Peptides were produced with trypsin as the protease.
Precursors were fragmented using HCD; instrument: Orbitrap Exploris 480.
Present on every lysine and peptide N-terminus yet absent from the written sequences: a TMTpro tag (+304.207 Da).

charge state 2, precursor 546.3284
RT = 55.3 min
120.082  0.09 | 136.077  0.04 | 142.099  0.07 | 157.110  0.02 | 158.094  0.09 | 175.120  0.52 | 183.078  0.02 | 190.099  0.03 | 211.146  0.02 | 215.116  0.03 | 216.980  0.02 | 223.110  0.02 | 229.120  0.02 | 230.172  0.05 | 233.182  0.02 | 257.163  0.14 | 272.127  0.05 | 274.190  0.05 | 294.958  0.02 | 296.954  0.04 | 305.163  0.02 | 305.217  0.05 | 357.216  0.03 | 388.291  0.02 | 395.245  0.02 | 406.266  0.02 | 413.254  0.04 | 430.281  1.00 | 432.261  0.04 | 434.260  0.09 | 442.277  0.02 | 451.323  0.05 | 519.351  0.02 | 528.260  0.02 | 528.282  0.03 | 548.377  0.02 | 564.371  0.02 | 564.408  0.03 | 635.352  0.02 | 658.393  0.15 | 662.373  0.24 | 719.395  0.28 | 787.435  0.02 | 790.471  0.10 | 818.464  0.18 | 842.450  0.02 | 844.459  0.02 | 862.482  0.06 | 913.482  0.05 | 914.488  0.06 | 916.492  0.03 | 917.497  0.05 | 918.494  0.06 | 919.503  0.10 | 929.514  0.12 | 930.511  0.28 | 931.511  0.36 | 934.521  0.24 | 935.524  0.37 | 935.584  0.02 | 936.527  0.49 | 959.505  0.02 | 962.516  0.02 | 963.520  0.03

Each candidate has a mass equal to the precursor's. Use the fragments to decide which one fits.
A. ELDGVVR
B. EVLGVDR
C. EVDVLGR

Pick A, ELDGVVR. Matched b and y ions by option: 8 for A, 3 for B and 3 for C.

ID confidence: 95%
Assignments:
175.12	y1
274.19	y2
430.28	y4
658.39	y6
434.26	b1
662.37	b3
719.40	b4
818.46	b5
157.11	y1-H2O
158.09	y1-NH3
257.16	y2-NH3
413.25	y4-NH3
528.28	y5-NH3
406.27	a1
519.35	a2
790.47	a5
229.12	internal LD
272.13	internal DGV
305.22	cleaved tag